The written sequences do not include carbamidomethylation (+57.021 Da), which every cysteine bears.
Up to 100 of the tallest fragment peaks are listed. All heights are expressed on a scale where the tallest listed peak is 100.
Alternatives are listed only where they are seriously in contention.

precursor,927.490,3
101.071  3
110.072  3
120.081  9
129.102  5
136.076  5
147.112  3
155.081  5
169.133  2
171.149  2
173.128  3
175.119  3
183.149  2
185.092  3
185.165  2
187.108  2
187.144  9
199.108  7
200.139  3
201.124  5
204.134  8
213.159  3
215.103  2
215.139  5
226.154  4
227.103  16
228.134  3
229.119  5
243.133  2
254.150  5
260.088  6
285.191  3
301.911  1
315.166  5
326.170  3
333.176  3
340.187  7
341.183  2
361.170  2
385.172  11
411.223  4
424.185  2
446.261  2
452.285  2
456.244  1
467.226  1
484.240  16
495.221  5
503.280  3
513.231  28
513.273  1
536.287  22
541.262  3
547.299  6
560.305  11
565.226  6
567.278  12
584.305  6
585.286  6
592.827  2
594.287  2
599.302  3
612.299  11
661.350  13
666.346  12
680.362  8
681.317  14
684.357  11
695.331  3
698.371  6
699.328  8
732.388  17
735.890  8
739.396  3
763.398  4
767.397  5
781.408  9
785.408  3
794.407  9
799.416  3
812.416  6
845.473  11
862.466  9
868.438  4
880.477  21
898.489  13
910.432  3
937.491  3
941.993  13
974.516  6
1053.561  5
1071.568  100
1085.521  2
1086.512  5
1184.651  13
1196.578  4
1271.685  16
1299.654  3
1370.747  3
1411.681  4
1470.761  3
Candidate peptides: {"TLPTGEVTVPGVSGDVSLPEIATGGLEGK": "99%"}
Modified residues: none; Monoisotopic mass: 2779.4491 Da; Explained intensity: 67%; Backbone bonds with an ion: 19 of 28; Taxon: Homo sapiens; Residues whose order the peaks leave open: T1-L2, P3-E6, P10-D15
Marked peaks:
147.112,y1+
204.134,y2+
333.176,y3+
446.261,y4+
503.280,y5+
560.305,y6+
661.350,y7+
732.388,y8+
845.473,y9+
974.516,y10+
1071.568,y11+
536.287,y11++
1184.651,y12+
592.827,y12++
1271.685,y13+
1370.747,y14+
941.993,y20++
215.139,b2+
599.302,b6+
698.371,b7+
799.416,b8+
898.489,b9+
129.102,y1-H2O+
187.108,y2-NH3+
315.166,y3-H2O+
1053.561,y11-H2O+
763.398,y16-NH3++
680.362,b7-H2O+
781.408,b8-H2O+
880.477,b9-H2O+
187.144,a2+
155.081,internal PG
173.128,internal VT-CO
199.108,internal PT
201.124,internal VT
215.103,internal DV
227.103,internal PE
228.134,internal GGL
229.119,internal EV
243.133,internal EI
254.150,internal VPG
260.088,internal SGD
340.187,internal LPE
341.183,internal PGVS
385.172,internal PTGE
411.223,internal PEIA
484.240,internal PTGEV
513.231,internal PGVSGD
585.286,internal PTGEVT

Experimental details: The sample was taken from Homo sapiens. Peptide fragmentation: HCD.